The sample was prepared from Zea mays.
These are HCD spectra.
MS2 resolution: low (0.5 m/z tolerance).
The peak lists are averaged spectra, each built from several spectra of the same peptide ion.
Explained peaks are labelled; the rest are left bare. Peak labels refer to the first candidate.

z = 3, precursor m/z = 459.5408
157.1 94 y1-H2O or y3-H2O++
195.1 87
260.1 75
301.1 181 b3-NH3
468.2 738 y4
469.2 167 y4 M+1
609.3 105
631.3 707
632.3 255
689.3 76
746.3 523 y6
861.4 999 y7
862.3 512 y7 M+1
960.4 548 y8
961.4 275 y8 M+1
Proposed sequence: DDSVVDDYHGVR [strong]
Molecular formula: C57H85N17O23 | Theoretical neutral mass: 1375.6004 Da | Explained intensity: 76%